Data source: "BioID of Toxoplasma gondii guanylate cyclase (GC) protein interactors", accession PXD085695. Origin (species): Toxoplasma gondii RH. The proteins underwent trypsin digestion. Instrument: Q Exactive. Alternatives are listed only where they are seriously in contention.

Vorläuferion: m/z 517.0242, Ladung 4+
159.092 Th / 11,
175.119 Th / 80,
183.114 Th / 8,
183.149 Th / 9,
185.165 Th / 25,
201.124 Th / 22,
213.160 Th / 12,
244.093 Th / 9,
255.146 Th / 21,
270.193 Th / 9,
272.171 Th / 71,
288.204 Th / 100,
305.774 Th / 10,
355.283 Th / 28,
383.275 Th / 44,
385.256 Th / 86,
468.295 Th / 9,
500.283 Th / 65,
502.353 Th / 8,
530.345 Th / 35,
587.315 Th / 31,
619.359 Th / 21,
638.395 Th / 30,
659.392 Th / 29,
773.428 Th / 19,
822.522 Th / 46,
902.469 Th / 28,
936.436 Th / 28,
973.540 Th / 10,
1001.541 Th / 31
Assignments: 175.119 -> y1; 272.171 -> y2; 385.256 -> y3; 500.283 -> y4; 587.315 -> y5; 936.436 -> y8; 270.193 -> b2; 383.275 -> b3; 530.345 -> b4; 659.392 -> b5; 773.428 -> b6; 902.469 -> b7; 1001.541 -> b8; 255.146 -> y2-NH3; 355.283 -> a3; 502.353 -> a4; 973.540 -> a8; 244.093 -> int. EN
Rank 1: RLIFENEVKSDFSDLPR
Reliability: 0.99
Modified residues: none
Chemical formula: C92H145N25O29
Monoisotopic mass: 2064.0640 Da
Explained intensity: 67%
Bonds covered: 13 of 16